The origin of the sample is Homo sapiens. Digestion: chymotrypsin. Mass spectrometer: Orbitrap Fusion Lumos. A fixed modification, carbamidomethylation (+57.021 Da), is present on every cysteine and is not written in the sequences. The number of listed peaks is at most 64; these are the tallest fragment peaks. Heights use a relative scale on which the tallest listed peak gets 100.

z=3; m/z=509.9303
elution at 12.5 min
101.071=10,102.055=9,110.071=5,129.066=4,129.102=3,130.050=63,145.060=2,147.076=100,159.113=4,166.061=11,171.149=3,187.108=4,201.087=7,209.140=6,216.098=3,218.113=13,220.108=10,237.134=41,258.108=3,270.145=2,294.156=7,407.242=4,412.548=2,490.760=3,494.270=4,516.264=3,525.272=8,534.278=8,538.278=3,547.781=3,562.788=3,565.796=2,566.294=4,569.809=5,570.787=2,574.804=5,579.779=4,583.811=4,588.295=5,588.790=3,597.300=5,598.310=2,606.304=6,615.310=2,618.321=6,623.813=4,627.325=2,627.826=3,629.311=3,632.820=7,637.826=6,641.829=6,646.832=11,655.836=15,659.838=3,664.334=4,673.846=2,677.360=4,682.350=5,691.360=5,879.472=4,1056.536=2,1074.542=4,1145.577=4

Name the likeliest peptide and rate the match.
VHGLSKEQTSVSGAQ (99%)

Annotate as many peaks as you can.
{"immonium Q": 101.071, "immonium E": 102.055, "immonium H": 110.071, "y1-H2O": 129.066, "y1-NH3": 130.050, "SG internal": 145.060, "y1": 147.076, "SV-CO internal": 159.113, "SV internal": 187.108, "y2-NH3": 201.087, "a2": 209.140, "SGA internal": 216.098, "y2": 218.113, "b2": 237.134, "y3-NH3": 258.108, "b3": 294.156, "b4": 407.242, "b9²⁺": 490.760, "b5": 494.270, "b10-H2O²⁺": 525.272, "b10²⁺": 534.278, "b11-H2O²⁺": 574.804, "b11²⁺": 583.811, "b12-H2O²⁺": 618.321, "b12²⁺": 627.325, "b12²⁺+i": 627.826, "b13-H2O²⁺": 646.832, "b13²⁺": 655.836, "b14-H2O²⁺": 682.350, "b14²⁺": 691.360, "b8": 879.472}